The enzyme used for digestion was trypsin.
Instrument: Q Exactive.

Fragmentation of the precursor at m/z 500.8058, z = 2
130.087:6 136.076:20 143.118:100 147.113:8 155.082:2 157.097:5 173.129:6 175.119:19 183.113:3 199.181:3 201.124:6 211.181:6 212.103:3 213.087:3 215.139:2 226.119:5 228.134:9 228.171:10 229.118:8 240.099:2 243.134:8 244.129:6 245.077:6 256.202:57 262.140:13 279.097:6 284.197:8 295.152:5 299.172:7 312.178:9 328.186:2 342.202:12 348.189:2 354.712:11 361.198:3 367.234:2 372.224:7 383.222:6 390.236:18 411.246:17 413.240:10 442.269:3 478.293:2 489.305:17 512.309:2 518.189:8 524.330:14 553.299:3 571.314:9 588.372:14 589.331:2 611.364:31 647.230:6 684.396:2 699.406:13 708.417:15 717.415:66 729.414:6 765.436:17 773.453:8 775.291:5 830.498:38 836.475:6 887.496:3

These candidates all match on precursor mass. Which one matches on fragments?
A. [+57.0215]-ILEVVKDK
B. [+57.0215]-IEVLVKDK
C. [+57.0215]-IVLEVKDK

A - [+57.0215]-ILEVVKDK. Matches among the b and y ions: 10 for A, 7 for B and 7 for C.

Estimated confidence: 0.85
Peaks accounted for:
m/z 130.087: y(1)-17
m/z 143.118: a(1)
m/z 147.113: y(1)
m/z 201.124: EV-28 internal
m/z 215.139: LE-28 internal
m/z 228.171: VK internal
m/z 229.118: EV internal
m/z 243.134: LE internal
m/z 244.129: y(2)-18
m/z 256.202: a(2)
m/z 262.140: y(2)
m/z 284.197: b(2)
m/z 328.186: EVV internal
m/z 342.202: LEV internal
m/z 372.224: y(3)-18
m/z 390.236: y(3)
m/z 413.240: b(3)
m/z 442.269: VVKD internal
m/z 489.305: y(4)
m/z 512.309: b(4)
m/z 588.372: y(5)
m/z 699.406: y(6)-18
m/z 717.415: y(6)
m/z 830.498: y(7)